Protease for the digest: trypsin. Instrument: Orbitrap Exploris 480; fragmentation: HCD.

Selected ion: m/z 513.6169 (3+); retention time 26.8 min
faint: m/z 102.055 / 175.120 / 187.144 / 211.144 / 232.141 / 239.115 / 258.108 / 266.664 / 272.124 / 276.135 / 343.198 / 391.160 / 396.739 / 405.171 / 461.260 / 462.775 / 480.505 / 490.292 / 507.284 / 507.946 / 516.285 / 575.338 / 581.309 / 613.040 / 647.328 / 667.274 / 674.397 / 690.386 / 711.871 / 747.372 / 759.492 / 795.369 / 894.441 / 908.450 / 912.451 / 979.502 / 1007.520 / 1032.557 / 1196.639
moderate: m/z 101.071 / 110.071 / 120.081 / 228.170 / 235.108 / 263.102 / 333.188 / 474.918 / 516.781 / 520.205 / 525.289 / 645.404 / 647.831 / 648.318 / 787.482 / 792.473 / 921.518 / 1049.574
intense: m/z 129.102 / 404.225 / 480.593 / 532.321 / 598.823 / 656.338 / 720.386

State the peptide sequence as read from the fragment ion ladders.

A neutral mass of 1537.829 Da follows from the precursor at m/z 513.6169 with charge 3+.

y ions, from the C-terminus, starting at water plus a proton (19.018):
y1 175.120: +156.102 = R
y2 232.141: +57.021 = G
y3 333.188: +101.047 = T
y4 404.225: +71.037 = A
y5 532.321: +128.096 = K
y6 645.404: +113.083 = L/I
y7 792.473: +147.069 = F
y8 921.518: +129.045 = E
y9 1049.574: +128.056 = Q
y10 1196.639: +147.065 = F
MH+ - last y ion: 342.20 = a gap consistent with R + W

b series, N-terminal end first, starting from the mass of a proton (1.007):
b2 228.170: +227.163 = a gap consistent with K + V
b3 343.198: +115.028 = D
b? 747.372: +404.174 = a gap of unknown composition
b? 894.441: +147.069 = F
b? 1007.520: +113.079 = L/I

Result: <gap 227.163>DFQEFLKATGR, incomplete where a mass is shown. L is written for L/I.

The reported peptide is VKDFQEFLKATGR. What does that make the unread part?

Gap 227.163 -> VK (227.163)
The peptide's calculated mass is 1537.825 Da.

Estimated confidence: high, 99%
Fragment matches: 175.120 [y1]; 232.141 [y2]; 333.188 [y3]; 404.225 [y4]; 532.321 [y5]; 266.664 [y5^2+]; 645.404 [y6]; 792.473 [y7]; 396.739 [y7^2+]; 921.518 [y8]; 461.260 [y8^2+]; 1049.574 [y9]; 525.289 [y9^2+]; 1196.639 [y10]; 598.823 [y10^2+]; 656.338 [y11^2+]; 720.386 [y12^2+]; 480.593 [y12^3+]; 228.170 [b2]; 343.198 [b3]; 747.372 [b6]; 894.441 [b7]; 1007.520 [b8]; 1032.557 [y9-17]; 516.285 [y9-18^2+]; 516.781 [y9-17^2+]; 647.328 [y11-18^2+]; 647.831 [y11-17^2+]; 711.871 [y12-17^2+]; 211.144 [b2-17]; 235.108 [internal-DF-28]; 258.108 [internal-QE]; 263.102 [internal-DF]; 276.135 [internal-FQ]; 391.160 [internal-DFQ]; 520.205 [internal-DFQE]; 101.071 [imm. Q]; 102.055 [imm. E]; 120.081 [imm. F]